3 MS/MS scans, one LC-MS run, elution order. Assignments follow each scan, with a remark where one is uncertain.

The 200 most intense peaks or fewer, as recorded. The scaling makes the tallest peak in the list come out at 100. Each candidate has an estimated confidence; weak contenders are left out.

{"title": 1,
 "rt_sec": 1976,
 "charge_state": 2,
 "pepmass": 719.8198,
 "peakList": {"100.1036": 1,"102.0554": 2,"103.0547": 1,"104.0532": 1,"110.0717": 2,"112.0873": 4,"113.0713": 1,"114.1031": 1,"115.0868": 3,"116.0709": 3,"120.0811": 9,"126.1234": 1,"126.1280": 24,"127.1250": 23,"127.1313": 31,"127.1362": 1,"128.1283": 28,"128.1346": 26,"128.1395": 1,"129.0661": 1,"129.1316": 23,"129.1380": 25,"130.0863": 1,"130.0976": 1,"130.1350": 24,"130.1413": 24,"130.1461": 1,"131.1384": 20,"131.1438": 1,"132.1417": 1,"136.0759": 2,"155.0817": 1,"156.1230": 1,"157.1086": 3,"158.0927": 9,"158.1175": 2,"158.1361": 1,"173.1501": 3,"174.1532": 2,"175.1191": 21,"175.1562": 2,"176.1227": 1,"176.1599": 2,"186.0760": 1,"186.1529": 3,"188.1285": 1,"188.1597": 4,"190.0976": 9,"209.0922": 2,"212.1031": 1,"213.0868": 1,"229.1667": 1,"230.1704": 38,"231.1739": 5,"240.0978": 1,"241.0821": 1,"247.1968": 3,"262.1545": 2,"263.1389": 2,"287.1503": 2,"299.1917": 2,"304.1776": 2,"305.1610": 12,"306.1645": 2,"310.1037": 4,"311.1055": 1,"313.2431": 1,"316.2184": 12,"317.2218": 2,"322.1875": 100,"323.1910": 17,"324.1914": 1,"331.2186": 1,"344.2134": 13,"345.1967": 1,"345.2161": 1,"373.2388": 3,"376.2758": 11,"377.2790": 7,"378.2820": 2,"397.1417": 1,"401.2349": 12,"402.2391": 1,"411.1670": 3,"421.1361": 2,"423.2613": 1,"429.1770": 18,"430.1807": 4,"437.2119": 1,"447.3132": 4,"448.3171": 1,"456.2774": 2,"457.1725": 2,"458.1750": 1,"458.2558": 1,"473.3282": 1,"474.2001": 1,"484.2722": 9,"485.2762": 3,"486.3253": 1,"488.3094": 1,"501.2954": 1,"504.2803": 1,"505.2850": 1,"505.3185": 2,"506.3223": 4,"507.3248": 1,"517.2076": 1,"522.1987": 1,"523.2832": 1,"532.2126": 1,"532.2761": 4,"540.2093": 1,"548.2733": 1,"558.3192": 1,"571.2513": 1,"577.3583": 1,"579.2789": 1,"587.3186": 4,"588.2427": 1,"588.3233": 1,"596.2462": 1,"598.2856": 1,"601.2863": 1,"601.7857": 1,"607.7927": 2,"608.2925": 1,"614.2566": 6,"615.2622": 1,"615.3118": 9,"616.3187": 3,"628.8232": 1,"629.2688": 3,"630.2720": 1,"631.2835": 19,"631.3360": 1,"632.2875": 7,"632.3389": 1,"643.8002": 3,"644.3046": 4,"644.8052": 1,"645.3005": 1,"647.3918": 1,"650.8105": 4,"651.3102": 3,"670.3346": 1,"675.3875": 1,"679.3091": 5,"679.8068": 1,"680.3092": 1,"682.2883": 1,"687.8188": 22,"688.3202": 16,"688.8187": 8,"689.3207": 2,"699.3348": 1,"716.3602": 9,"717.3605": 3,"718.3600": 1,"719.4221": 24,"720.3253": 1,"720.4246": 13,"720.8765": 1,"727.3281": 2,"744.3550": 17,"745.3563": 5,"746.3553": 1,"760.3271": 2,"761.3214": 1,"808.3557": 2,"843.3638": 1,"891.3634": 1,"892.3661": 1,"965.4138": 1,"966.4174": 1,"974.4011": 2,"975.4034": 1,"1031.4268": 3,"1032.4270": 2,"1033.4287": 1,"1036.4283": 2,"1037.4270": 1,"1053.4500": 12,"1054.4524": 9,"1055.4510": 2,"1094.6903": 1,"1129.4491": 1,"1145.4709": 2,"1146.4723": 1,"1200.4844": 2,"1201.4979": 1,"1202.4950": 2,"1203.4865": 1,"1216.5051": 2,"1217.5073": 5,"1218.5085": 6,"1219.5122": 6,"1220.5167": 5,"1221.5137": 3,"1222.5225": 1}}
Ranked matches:
1) (tmt)-NGMM(ox)EPD(-h2o)DFR (60%)
2) (tmt)-NGM(ox)MEPD(-h2o)DFR (15%)
3) (tmt)-NGM(ox)MEPDD(-h2o)FR (15%)
Marked peaks (best match): y1 (175.1191); y2 (322.1875); y3 (437.2119); y5 (631.2835); y6 (760.3271); b1 (344.2134); b2 (401.2349); b3 (532.2761); b4 (679.3091); b5 (808.3557); y1-H2O (157.1086); y1-NH3 (158.0927); y2-H2O (304.1776); y2-NH3 (305.1610); y4-NH3 (517.2076); y5-NH3 (614.2566); y7-CH4SO (843.3638); y8-CH4SO (974.4011); y9-CH4SO (1031.4268); b4-CH4SO (615.3118); b5-CH4SO (744.3550); b8-CH4SO (1053.4500); a1 (316.2184); a2 (373.2388); a3 (504.2803); precursor-CH4SO++ (687.8188); int PD(-h2o)D (310.1037); int PD(-h2o)DF (457.1725); imm E (102.0554); imm M (104.0532); imm R-NH3 (112.0873); imm F (120.0811); tag ion (230.1704); reporter ion (126.1234); reporter ion (126.1280); reporter ion (127.1250); reporter ion (127.1313); reporter ion (127.1362); reporter ion (128.1283); reporter ion (128.1346); reporter ion (128.1395); reporter ion (129.1316); reporter ion (129.1380); reporter ion (130.1350); reporter ion (130.1413); reporter ion (130.1461); reporter ion (131.1384); reporter ion (131.1438); reporter ion iso1 (132.1417); y1 iso1 (176.1227); tag ion iso1 (231.1739); y2-NH3 iso1 (306.1645); int PD(-h2o)D iso1 (311.1055); a1 iso1 (317.2218); y2 iso1 (323.1910); y2 iso2 (324.1914); b1 iso1 (345.2161); b2 iso1 (402.2391); int PD(-h2o)DF iso1 (458.1750); a3 iso1 (505.2850); y5-NH3 iso1 (615.2622); b4-CH4SO iso1 (616.3187); y5 iso1 (632.2875); b4 iso1 (680.3092); precursor-CH4SO++ iso1 (688.3202); precursor-CH4SO++ iso2 (688.8187); precursor-CH4SO++ iso3 (689.3207); b5-CH4SO iso1 (745.3563); b5-CH4SO iso2 (746.3553); y8-CH4SO iso1 (975.4034); y9-CH4SO iso1 (1032.4270); y9-CH4SO iso2 (1033.4287); b8-CH4SO iso1 (1054.4524); b8-CH4SO iso2 (1055.4510)

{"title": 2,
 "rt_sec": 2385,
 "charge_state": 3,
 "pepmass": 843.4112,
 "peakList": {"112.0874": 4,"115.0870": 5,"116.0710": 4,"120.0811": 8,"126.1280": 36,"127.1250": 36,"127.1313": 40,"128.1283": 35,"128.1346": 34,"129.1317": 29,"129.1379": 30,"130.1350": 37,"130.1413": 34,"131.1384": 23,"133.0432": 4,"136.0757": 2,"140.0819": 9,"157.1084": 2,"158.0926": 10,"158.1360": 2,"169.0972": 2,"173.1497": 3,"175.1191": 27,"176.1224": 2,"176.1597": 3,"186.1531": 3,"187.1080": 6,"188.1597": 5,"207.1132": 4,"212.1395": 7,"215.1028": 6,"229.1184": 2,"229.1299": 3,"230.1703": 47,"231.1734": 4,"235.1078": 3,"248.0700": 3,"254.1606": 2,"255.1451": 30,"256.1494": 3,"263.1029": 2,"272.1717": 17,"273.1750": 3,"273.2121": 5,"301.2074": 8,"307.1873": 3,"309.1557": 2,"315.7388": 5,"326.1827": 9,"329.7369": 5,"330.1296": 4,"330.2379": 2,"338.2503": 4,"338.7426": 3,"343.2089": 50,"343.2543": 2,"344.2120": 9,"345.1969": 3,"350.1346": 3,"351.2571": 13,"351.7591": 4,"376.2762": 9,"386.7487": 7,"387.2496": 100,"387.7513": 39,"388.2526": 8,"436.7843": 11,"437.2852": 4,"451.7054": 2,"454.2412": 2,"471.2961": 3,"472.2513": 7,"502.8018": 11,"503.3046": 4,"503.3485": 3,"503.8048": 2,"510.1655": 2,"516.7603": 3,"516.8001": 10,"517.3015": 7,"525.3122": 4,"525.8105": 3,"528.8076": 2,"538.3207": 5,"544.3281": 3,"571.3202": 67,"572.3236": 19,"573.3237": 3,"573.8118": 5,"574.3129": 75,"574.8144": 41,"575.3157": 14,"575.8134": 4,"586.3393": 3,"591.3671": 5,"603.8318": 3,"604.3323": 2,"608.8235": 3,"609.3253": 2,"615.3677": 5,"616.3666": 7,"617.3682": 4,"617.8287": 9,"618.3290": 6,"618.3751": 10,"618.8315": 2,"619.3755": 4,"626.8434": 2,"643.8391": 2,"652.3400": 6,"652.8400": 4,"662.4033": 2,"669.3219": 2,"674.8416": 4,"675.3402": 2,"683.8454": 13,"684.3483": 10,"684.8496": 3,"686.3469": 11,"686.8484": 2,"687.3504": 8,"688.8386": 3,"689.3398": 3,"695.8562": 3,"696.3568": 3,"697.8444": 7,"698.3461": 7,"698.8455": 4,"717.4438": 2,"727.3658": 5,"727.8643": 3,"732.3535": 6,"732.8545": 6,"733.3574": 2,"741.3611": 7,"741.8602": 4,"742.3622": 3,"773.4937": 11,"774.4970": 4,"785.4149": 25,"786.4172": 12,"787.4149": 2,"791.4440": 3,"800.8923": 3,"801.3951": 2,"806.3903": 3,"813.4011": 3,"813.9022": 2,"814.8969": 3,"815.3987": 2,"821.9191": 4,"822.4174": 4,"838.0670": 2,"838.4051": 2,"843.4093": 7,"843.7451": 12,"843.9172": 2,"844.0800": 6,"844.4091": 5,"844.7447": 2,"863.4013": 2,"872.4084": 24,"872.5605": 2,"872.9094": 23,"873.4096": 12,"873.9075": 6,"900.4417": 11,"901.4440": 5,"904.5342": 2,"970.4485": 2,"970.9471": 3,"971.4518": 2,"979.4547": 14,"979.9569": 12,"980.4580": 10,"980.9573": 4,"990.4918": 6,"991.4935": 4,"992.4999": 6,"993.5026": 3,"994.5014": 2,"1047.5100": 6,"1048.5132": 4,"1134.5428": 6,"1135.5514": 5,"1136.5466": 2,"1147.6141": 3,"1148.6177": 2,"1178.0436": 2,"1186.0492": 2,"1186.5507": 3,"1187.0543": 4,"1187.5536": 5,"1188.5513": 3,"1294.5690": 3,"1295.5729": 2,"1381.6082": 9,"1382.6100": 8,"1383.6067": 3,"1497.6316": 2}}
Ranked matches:
1) (tmt)-AK(tmt)DVC(cam)DSC(cam)SFN(deam)VDVEAPR (99%)
Monoisotopic mass: 2527.2089 Da
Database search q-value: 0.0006
Marked peaks: y1 (175.1191); y2 (272.1717); y3 (343.2089); y4 (472.2513); y5 (571.3202); y6 (686.3469); y7 (785.4149); y8 (900.4417); y9 (1047.5100); y10 (1134.5428); y11 (1294.5690); y12 (1381.6082); b1 (301.2074); b2++ (329.7369); b3 (773.4937); b3++ (387.2496); b4 (872.5605); b4++ (436.7843); b5++ (516.8001); b6 (1147.6141); b6++ (574.3129); b7++ (617.8287); b8++ (697.8444); b9++ (741.3611); b10++ (814.8969); b11++ (872.4084); b13++ (979.4547); y1-H2O (157.1084); y1-NH3 (158.0926); y2-H2O (254.1606); y2-NH3 (255.1451); y3-NH3 (326.1827); y4-H2O (454.2412); y6-NH3 (669.3219); b7-H2O++ (608.8235); b8-H2O++ (688.8386); b9-H2O++ (732.3535); b11-H2O++ (863.4013); b13-H2O++ (970.4485); b13-NH3++ (970.9471); a1 (273.2121); precursor+++ (843.4093); int AP (169.0972); int DV-CO (187.1080); int SF-CO (207.1132); int DV (215.1028); int VE (229.1184); int SF (235.1078); int SC(cam) (248.0700); int FN(deam) (263.1029); int N(deam)VD (330.1296); int SFN(deam) (350.1346); int C(cam)SFN(deam) (510.1655); imm R-NH3 (112.0874); imm F (120.0811); imm C(cam) (133.0432); tag ion (230.1703); reporter ion (126.1280); reporter ion (127.1250); reporter ion (127.1313); reporter ion (128.1283); reporter ion (128.1346); reporter ion (129.1317); reporter ion (129.1379); reporter ion (130.1350); reporter ion (130.1413); reporter ion (131.1384); y1 iso1 (176.1224); tag ion iso1 (231.1734); y2-NH3 iso1 (256.1494); y2 iso1 (273.1750); b2++ iso1 (330.2379); y3 iso1 (344.2120); b3++ iso1 (387.7513); b3++ iso2 (388.2526); b4++ iso1 (437.2852); b5++ iso1 (517.3015); y5 iso1 (572.3236); y5 iso2 (573.3237); b6++ iso1 (574.8144); b6++ iso2 (575.3157); b6++ iso3 (575.8134); b7-H2O++ iso1 (609.3253); b7++ iso1 (618.3290); b7++ iso2 (618.8315); y6 iso1 (687.3504); b8-H2O++ iso1 (689.3398); b8++ iso1 (698.3461); b8++ iso2 (698.8455); b9-H2O++ iso1 (732.8545); b9-H2O++ iso2 (733.3574); b9++ iso1 (741.8602); b9++ iso2 (742.3622); b3 iso1 (774.4970); y7 iso1 (786.4172); y7 iso2 (787.4149); b10++ iso1 (815.3987); precursor+++ iso1 (843.7451); precursor+++ iso2 (844.0800); precursor+++ iso3 (844.4091); b11++ iso1 (872.9094); b11++ iso2 (873.4096); b11++ iso3 (873.9075); y8 iso1 (901.4440); b13-NH3++ iso1 (971.4518); b13++ iso1 (979.9569); b13++ iso2 (980.4580); b13++ iso3 (980.9573); y9 iso1 (1048.5132); y10 iso1 (1135.5514); y10 iso2 (1136.5466); b6 iso1 (1148.6177); y11 iso1 (1295.5729); y12 iso1 (1382.6100); y12 iso2 (1383.6067)

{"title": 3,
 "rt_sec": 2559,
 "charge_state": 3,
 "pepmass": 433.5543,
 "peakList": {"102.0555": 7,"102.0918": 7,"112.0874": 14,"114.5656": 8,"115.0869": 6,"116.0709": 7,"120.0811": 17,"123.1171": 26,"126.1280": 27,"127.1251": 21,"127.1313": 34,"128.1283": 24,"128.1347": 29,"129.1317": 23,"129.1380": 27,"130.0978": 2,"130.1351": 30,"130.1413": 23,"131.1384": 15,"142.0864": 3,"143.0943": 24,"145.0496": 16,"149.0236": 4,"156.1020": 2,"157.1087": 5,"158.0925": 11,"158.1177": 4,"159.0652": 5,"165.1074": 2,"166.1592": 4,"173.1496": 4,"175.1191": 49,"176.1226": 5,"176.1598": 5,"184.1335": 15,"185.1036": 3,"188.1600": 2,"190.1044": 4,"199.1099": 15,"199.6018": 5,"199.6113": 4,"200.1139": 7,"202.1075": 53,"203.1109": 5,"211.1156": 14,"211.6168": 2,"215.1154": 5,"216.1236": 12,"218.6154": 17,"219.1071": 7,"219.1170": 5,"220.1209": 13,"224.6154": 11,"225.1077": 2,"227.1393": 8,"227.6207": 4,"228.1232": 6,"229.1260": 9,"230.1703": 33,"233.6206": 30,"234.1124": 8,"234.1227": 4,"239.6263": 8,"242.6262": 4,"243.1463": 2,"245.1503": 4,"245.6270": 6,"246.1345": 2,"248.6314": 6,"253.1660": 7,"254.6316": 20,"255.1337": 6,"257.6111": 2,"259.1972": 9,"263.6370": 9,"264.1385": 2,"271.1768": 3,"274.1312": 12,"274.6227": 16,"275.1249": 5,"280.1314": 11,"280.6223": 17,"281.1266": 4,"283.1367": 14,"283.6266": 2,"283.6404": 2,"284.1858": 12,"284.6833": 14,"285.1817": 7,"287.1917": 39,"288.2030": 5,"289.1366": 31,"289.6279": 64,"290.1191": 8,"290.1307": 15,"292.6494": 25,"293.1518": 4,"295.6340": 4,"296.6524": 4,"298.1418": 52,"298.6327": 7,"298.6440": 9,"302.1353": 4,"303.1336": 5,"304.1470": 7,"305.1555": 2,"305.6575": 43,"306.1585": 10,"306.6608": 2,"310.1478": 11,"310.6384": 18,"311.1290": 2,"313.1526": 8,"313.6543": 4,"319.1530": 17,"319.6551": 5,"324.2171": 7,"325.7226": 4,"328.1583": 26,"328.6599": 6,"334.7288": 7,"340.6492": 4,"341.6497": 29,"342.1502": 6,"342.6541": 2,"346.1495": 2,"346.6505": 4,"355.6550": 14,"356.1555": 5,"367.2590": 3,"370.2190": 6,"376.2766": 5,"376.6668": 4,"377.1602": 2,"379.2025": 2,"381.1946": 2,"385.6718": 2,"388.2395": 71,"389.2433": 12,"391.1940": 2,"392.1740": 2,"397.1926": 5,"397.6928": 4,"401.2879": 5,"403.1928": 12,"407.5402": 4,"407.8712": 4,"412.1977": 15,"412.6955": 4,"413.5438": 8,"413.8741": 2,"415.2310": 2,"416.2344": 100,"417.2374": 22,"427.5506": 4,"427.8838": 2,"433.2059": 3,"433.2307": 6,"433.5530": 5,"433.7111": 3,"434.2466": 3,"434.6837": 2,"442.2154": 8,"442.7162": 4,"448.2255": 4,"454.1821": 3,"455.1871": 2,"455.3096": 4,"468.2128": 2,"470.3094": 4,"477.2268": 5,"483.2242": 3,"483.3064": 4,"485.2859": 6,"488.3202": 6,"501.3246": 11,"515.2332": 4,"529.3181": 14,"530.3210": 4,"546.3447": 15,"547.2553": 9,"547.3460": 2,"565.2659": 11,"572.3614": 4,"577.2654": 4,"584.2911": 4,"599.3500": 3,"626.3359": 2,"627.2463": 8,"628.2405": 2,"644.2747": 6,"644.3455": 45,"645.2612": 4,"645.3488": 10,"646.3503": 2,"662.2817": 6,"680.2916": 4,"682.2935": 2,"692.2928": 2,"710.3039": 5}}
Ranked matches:
1) (tmt)-GELDESLLR, carrying a calcium ion in place of two protons (+37.947 Da) at an undetermined site (90%)
Marked peaks: y1 (175.1191); y2 (288.2030); y3 (401.2879); y4 (488.3202); y5++ (328.1583); y6++ (385.6718); y7++ (442.2154); b1 (287.1917); b2 (416.2344); b3 (529.3181); b4 (644.3455); y1-H2O (157.1087); y1-NH3 (158.0925); y2-NH3 (271.1768); y4-H2O (470.3094); y5-H2O++ (319.1530); y6-H2O++ (376.6668); y6-NH3++ (377.1602); b4-H2O (626.3359); a1 (259.1972); a2 (388.2395); a3 (501.3246); precursor-H2O+++ (427.5506); precursor+++ (433.5530); imm E (102.0555); imm R-NH3 (112.0874); tag ion (230.1703); reporter ion (126.1280); reporter ion (127.1251); reporter ion (127.1313); reporter ion (128.1283); reporter ion (128.1347); reporter ion (129.1317); reporter ion (129.1380); reporter ion (130.1351); reporter ion (130.1413); reporter ion (131.1384); y1 iso1 (176.1226); y5-H2O++ iso1 (319.6551); y5++ iso1 (328.6599); a2 iso1 (389.2433); b2 iso1 (417.2374); precursor-H2O+++ iso1 (427.8838); y7++ iso1 (442.7162); b3 iso1 (530.3210); b4 iso1 (645.3488); b4 iso2 (646.3503)

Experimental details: The sample was taken from Mus musculus. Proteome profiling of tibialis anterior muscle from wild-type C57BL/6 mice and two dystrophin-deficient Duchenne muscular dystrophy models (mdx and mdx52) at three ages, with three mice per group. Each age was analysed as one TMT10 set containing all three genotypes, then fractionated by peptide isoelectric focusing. Sample details: strain: C57BL/6 background; material: tibialis anterior muscle; health: mixed: healthy and Duchenne muscular dystrophy models; time: 80 weeks of age; multiplexed genotypes: wild type, mdx, mdx52 (3 mice each); fraction: IEF fraction 19. The digesting enzyme was trypsin. MS instrument: Q Exactive | fragmentation: HCD.